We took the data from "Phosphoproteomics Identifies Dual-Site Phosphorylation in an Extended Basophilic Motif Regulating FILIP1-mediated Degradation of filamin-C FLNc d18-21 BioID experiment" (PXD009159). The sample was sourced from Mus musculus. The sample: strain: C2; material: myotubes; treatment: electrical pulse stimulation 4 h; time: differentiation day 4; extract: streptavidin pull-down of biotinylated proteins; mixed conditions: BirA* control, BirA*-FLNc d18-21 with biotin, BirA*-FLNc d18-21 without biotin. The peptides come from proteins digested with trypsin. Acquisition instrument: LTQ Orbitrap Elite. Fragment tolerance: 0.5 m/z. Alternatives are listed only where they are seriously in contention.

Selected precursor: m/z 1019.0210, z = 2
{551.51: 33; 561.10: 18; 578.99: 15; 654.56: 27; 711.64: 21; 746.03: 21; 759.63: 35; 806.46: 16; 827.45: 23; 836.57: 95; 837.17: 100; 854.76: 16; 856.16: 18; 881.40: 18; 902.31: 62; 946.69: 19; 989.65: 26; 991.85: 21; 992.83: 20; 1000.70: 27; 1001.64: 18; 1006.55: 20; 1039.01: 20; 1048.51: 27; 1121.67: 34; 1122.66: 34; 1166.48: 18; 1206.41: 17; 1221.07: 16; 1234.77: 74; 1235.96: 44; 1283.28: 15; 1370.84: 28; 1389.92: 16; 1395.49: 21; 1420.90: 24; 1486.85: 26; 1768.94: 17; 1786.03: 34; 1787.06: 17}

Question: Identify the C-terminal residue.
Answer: Lysine, i.e. K.

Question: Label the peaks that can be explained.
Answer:
  551.51 y5
  991.85 y9
  1234.77 y12 +GEG
  1370.84 y13 +K[Label:13C(6)15N(2)]
  759.63 y14++ +F
  836.57 y16++ +PG
  902.31 y17++ +M
  989.65 b9
  1486.85 b14
  1786.03 b17 +VSL
  1768.94 b17-NH3
  1235.96 y12 M+1
  1787.06 b17 M+1

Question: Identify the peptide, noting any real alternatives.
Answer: FSMPGFK[Label:13C(6)15N(2)]GEGPEVDVSLPK[Label:13C(6)15N(2)]
Estimated probability: 0.99